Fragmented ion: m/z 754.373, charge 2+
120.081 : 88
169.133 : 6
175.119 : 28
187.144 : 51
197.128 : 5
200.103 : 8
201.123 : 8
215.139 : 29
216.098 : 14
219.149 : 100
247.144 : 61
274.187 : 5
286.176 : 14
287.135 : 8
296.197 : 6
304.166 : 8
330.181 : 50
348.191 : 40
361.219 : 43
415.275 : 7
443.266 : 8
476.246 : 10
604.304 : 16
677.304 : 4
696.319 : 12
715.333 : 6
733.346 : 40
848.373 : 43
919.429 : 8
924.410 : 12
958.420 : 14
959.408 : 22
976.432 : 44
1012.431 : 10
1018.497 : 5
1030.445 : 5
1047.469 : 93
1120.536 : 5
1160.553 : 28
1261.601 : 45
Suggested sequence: FVTLAQDEQDSVR (confidence 99%)
PTMs: none; Chemical formula: C64H102N18O24; Monoisotopic mass: 1506.7314 Da; Bond coverage: 11 of 12; Cleavage: one end was not made by the enzyme; Order taken from the database: F1-V2
Ion assignments:
120.081 : 88 "imm F"
169.133 : 6 "?"
175.119 : 28 "y1+"
187.144 : 51 "internal TL-CO"
197.128 : 5 "internal TL-H2O"
200.103 : 8 "internal AQ"
201.123 : 8 "internal VT"
215.139 : 29 "internal TL"
216.098 : 14 "?"
219.149 : 100 "a2+"
247.144 : 61 "b2+"
274.187 : 5 "y2+"
286.176 : 14 "internal TLA"
287.135 : 8 "?"
296.197 : 6 "?"
304.166 : 8 "?"
330.181 : 50 "b3-H2O+"
348.191 : 40 "b3+"
361.219 : 43 "y3+"
415.275 : 7 "?"
443.266 : 8 "b4-H2O+"
476.246 : 10 "y4+"
604.304 : 16 "y5+"
677.304 : 4 "?"
696.319 : 12 "?"
715.333 : 6 "y6-H2O+"
733.346 : 40 "y6+"
848.373 : 43 "y7+"
919.429 : 8 "?"
924.410 : 12 "?"
958.420 : 14 "y8-H2O+"
959.408 : 22 "y8-NH3+"
976.432 : 44 "y8+"
1012.431 : 10 "?"
1018.497 : 5 "?"
1030.445 : 5 "y9-NH3+"
1047.469 : 93 "y9+"
1120.536 : 5 "?"
1160.553 : 28 "y10+"
1261.601 : 45 "y11+"

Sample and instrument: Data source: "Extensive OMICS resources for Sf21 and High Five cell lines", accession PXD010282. The study's record names Spodoptera frugiperda and Trichoplusia ni. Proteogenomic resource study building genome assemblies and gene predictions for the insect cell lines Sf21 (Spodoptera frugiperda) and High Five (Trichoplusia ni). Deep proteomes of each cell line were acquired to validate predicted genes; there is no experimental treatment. Sample conditions: strain: Sf21; material: cells; extract: tryptic peptides, high pH reversed-phase prefractionated; method: MaxQuant Andromeda peak list, HCD FTMS. Protein digestion was performed with trypsin. Charge deconvolution was applied to those fragments whose charge was readable.